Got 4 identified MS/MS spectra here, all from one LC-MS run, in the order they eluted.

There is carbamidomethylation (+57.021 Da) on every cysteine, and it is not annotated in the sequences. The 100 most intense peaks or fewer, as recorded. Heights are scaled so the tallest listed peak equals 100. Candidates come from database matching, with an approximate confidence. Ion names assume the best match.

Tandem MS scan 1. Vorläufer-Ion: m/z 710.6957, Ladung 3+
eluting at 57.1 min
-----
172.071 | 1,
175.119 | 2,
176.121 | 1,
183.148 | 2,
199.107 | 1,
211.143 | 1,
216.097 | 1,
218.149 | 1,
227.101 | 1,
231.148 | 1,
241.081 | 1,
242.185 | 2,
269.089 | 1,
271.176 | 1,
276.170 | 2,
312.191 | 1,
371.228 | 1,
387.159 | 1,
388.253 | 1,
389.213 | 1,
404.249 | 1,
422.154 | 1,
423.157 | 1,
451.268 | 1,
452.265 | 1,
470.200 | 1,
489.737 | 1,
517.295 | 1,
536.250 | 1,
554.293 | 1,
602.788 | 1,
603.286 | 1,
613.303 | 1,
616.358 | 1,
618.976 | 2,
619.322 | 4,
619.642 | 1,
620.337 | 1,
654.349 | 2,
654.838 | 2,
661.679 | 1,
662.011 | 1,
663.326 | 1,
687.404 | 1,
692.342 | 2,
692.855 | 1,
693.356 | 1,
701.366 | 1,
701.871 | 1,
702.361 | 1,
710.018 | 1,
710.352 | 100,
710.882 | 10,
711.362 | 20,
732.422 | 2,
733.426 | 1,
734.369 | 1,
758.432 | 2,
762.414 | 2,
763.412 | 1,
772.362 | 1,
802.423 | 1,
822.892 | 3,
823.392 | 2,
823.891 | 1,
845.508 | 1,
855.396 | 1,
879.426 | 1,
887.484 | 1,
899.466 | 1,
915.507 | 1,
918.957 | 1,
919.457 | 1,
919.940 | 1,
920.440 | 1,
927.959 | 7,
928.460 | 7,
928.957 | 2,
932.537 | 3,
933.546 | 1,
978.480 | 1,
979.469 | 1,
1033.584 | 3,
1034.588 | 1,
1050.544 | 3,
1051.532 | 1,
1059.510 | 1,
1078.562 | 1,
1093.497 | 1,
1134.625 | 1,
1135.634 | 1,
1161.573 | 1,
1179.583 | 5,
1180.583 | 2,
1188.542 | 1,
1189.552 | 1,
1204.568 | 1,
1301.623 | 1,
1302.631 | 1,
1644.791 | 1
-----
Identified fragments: 389.213 -> y3 +NQK; 762.414 -> y6 +PYL; 899.466 -> y7 +H; 1059.510 -> y8 +C; 1188.542 -> y9 +E; 1301.623 -> y10 +I; 772.362 -> y12++ +NQ; 1644.791 -> y13 +T; 822.892 -> y13++; 879.426 -> y14++ +I; 927.959 -> y15++ +P; 618.976 -> y15+++; 276.170 -> b2 +FK; 918.957 -> y15-H2O++; 919.457 -> b15-H2O++; 919.940 -> b15-NH3++; 312.191 -> int. PIT; 554.293 -> int. PITNQ; 763.412 -> y6 M+1; 823.392 -> y13++ M+1; 823.891 -> y13++ M+2; 920.440 -> b15-NH3++ M+1; 928.460 -> y15++ M+1; 928.957 -> y15++ M+2; 1189.552 -> y9 M+1; 1302.631 -> y10 M+1
Top candidate: FKPITNQIECHPYLNQK (very high)
Monoisotopic mass: 2129.0728 Da
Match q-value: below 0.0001
Likely also present: LKEYEAAVEQLK (2+), giving 242.185 -> b2; 371.228 -> b3; 388.253 -> y3; 517.295 -> y4; 687.404 -> y6; 734.369 -> b6; 887.484 -> y8; 1050.544 -> y9; 1161.573 -> b10; 1179.583 -> y10

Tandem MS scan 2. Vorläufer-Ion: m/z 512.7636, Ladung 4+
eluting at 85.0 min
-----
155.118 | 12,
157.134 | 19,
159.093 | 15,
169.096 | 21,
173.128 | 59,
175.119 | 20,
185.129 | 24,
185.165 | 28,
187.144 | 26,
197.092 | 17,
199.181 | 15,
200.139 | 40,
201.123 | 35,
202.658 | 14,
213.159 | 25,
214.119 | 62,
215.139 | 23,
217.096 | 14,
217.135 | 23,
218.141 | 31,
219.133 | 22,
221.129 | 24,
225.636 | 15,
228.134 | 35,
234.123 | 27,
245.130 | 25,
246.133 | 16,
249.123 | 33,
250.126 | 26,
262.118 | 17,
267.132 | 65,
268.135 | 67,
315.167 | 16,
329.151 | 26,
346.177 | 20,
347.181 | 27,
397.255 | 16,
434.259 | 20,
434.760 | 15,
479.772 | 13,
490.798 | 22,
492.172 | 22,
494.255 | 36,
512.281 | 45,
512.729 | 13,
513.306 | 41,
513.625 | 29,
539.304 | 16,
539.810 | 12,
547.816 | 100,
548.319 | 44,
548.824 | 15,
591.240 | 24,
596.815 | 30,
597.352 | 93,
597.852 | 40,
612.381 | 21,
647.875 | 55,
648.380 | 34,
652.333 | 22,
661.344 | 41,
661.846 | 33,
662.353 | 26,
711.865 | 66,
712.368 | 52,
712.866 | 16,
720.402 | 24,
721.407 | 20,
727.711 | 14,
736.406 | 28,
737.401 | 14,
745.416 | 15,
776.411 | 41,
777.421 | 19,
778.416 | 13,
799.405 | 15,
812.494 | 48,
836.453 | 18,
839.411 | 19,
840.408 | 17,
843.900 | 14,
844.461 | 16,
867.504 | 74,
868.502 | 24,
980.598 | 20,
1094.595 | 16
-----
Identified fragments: 397.255 -> y3 +HIK; 867.504 -> y8; 434.259 -> y8++; 980.598 -> y9 +L; 490.798 -> y9++; 547.816 -> y10++ +N; 597.352 -> y11++ +V; 647.875 -> y12++ +T; 214.119 -> b2 +VN; 591.240 -> b5 +FDD; 539.304 -> y10-NH3++; 720.402 -> y13-H2O++; 197.092 -> b2-NH3; 228.134 -> int. LGG; 315.167 -> int. TVN; 492.172 -> int. NFDD; 434.760 -> y8++ M+1; 539.810 -> y10-NH3++ M+1; 548.319 -> y10++ M+1; 548.824 -> y10++ M+2; 597.852 -> y11++ M+1; 648.380 -> y12++ M+1; 868.502 -> y8 M+1
Top candidate: VNFDDYTVNLGGLKDHIK (high)
Monoisotopic mass: 2047.0375 Da
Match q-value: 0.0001

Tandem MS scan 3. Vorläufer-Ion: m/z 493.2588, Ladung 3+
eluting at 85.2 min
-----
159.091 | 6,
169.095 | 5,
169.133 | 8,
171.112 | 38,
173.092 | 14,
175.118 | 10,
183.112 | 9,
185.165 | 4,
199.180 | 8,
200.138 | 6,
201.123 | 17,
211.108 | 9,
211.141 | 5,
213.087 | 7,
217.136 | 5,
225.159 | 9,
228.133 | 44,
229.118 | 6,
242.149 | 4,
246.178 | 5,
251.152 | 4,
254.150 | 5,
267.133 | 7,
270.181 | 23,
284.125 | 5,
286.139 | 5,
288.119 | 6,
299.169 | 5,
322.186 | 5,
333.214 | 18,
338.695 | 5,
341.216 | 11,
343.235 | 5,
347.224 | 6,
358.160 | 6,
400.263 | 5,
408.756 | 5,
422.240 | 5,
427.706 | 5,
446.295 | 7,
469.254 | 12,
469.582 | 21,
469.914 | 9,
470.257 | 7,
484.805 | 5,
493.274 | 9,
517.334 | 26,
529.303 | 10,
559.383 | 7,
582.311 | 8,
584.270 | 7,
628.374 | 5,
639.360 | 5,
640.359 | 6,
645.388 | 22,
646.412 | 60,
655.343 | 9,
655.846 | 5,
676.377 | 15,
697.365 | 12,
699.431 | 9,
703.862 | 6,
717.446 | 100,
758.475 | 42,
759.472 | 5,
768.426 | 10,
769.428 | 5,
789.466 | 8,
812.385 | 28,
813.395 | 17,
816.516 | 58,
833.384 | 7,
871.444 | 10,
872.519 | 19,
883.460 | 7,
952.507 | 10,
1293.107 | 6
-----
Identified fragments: 175.118 -> y1 +R; 400.263 -> y3 +KP; 529.303 -> y4 +E; 676.377 -> y5 +F; 338.695 -> y5++; 789.466 -> y6 +L; 952.507 -> y7 +Y; 655.343 -> y10++ +DLE; 703.862 -> y11++ +P; 469.582 -> y11+++; 169.095 -> b2 +AP; 284.125 -> b3 +D; 469.914 -> y11+++ M+1; 655.846 -> y10++ M+1
Top candidate: APDLEYLFEKPR (high)
Monoisotopic mass: 1476.7613 Da
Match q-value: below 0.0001
Likely also present: LNLQGLLSK (2+), giving 228.133 -> b2; 341.216 -> b3; 347.224 -> y3; 517.334 -> y5; 645.388 -> y6; 758.475 -> y7; 872.519 -> y8

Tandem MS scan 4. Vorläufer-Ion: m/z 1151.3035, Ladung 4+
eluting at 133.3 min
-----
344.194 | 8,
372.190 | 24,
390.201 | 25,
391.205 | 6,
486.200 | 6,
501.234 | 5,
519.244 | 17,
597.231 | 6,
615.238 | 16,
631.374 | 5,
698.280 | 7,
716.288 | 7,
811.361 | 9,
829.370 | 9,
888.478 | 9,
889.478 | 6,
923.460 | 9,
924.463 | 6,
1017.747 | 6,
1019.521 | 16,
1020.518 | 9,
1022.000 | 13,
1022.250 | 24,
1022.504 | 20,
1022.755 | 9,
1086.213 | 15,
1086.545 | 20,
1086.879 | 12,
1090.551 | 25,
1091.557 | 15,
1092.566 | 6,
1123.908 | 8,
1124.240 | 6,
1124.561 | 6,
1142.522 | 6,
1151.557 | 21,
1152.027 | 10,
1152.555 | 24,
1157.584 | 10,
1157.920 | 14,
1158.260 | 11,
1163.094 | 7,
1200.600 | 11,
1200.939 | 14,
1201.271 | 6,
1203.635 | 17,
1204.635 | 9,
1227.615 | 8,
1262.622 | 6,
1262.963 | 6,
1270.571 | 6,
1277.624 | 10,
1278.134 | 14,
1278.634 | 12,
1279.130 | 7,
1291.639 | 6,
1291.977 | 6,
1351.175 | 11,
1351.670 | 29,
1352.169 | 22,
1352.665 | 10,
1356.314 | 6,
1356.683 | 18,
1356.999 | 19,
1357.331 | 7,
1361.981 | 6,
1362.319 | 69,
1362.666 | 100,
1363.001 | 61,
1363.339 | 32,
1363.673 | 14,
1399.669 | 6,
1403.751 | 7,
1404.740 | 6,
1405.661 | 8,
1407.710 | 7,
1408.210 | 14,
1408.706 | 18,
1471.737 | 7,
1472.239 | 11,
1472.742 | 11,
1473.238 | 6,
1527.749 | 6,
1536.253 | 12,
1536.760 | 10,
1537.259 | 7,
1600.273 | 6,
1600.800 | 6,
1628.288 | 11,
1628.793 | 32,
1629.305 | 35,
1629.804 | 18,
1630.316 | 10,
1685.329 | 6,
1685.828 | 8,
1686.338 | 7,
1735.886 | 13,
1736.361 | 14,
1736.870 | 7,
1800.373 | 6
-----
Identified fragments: 631.374 -> y5; 888.478 -> y7 +QE; 1019.521 -> y8 +M; 1090.551 -> y9 +A; 1203.635 -> y10 +I; 1403.751 -> y12 +SI; 1277.624 -> y21++; 1351.175 -> y22++ +F; 1407.710 -> y23++ +L; 1471.737 -> y24++ +Q; 1628.288 -> y27++ +GQQ; 1361.981 -> y34+++; 390.201 -> b3 +EFL; 519.244 -> b4 +E; 372.190 -> b3-H2O; 501.234 -> b4-H2O; 486.200 -> int. PDSW; 615.238 -> int. PDSWE; 716.288 -> int. PDSWET; 391.205 -> b3 M+1; 889.478 -> y7 M+1; 1020.518 -> y8 M+1; 1091.557 -> y9 M+1; 1092.566 -> y9 M+2; 1204.635 -> y10 M+1; 1278.134 -> y21++ M+1; 1278.634 -> y21++ M+2; 1279.130 -> y21++ M+3; 1351.670 -> y22++ M+1; 1352.169 -> y22++ M+2; 1352.665 -> y22++ M+3; 1408.210 -> y23++ M+1; 1408.706 -> y23++ M+2; 1472.239 -> y24++ M+1; 1472.742 -> y24++ M+2; 1473.238 -> y24++ M+3; 1628.793 -> y27++ M+1; 1629.305 -> y27++ M+2; 1629.804 -> y27++ M+3
Top candidate: EFLEPDSWETLGQQQLFTEEELKEYESIIAMQENELKK (very high)
Monoisotopic mass: 4601.2047 Da
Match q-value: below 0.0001

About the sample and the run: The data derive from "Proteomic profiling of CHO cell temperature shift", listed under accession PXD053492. Source species: Cricetulus griseus. Cells were lysed in RIPA buffer with sonication, then digested with trypsin by semi-automated SP3. Peptides were separated by nano C18 reversed-phase LC with a 150 min gradient and analysed by Orbitrap DDA (top 20 HCD) in positive mode. Sample conditions: strain: CHO-K1 (monoclonal antibody producing); material: cells; medium: SFM-II; treatment: temperature shift to 31 °C. Peptides were generated by digestion with trypsin. Peptides were fragmented with HCD and the spectra were recorded on Orbitrap Eclipse.